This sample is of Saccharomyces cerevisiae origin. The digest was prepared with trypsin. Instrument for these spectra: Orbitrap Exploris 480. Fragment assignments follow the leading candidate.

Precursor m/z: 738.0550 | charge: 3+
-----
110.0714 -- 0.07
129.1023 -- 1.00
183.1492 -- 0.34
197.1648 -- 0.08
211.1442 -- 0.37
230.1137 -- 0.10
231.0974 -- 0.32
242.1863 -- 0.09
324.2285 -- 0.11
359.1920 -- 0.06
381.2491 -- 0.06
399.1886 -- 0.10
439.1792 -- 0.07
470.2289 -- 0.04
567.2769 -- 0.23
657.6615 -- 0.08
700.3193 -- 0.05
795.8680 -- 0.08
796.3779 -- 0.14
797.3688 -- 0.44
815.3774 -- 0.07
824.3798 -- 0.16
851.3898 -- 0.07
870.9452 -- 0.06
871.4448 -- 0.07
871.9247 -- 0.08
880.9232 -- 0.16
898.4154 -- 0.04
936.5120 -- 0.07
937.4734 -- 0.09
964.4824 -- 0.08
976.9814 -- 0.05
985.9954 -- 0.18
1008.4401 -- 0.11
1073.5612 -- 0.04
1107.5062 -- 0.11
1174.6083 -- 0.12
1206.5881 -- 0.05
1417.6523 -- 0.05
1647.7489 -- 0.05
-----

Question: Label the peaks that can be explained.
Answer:
- immonium H, 110.0714
- y2, 231.0974
- b2, 242.1863
- int. IPL, 324.2285
- y3, 359.1920
- int. PLLG, 381.2491
- y7^2, 399.1886
- int. PEDK, 470.2289
- int. PPEDK, 567.2769
- y18^3, 657.6615
- y6, 700.3193
- y14^2, 795.8680
- y7, 797.3688
- y15-H2O^2, 815.3774
- y15^2, 824.3798
- y16-H2O^2, 871.9247
- y16^2, 880.9232
- y8, 898.4154
- y17^2, 937.4734
- y18-H2O^2, 976.9814
- y18^2, 985.9954
- y15, 1647.7489

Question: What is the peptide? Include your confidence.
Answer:
1. KIPLLGPTLEDHTPPEDKPN[Deamidated] (98%)